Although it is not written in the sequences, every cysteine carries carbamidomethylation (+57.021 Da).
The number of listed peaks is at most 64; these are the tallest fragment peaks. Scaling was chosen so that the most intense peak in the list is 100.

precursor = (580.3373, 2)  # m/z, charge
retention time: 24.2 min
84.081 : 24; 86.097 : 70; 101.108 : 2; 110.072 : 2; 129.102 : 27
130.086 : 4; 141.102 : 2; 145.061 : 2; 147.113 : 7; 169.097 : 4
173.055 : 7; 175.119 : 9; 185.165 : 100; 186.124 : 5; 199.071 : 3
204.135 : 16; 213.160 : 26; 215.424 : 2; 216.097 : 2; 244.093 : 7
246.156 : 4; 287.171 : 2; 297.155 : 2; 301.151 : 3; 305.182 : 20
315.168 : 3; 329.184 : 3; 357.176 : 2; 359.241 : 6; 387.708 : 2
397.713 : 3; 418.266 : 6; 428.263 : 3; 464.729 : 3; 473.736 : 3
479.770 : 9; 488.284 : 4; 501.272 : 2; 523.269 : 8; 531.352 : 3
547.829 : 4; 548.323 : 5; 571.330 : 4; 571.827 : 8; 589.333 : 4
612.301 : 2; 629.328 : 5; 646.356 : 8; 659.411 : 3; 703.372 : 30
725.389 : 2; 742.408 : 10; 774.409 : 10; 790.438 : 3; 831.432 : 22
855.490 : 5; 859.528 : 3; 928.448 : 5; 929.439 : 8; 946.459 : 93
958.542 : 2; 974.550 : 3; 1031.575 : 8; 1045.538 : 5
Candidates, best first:
1. KGDTVQIITGK (0.99)
Mods: none
Chemical formula: C50H90N14O17
Theoretical neutral mass: 1158.6608 Da
Error: -0.7 ppm
Share of listed intensity explained: 39%
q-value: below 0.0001
Protein match: Large ribosomal subunit protein uL24 (rplX, Q0RRR0)
Species: Frankia alni
Fragment annotation: {"Imm-K-NH3": 84.081, "Imm-L/I": 86.097, "a1": 101.108, "y1-H2O": 129.102, "y1-NH3": 130.086, "y1": 147.113, "b2-NH3": 169.097, "b2": 186.124, "y2": 204.135, "y3-H2O": 287.171, "b3": 301.151, "y3": 305.182, "b6 2+": 315.168, "internal TVQ": 329.184, "y4": 418.266, "b5": 501.272, "y5": 531.352, "p-H2O 2+": 571.330, "p-NH3 2+": 571.827, "b6-NH3": 612.301, "b6": 629.328, "y6": 659.411, "b7-NH3": 725.389, "b7": 742.408, "b8": 855.490, "y8": 859.528, "y9": 974.550, "y10": 1031.575}

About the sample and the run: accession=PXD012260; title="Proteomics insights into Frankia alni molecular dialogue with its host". Sample species: Frankia alni ACN14a. Sample details: strain: ACN14a. Digestion of the proteins employed trypsin. The instrument in this experiment was Q Exactive.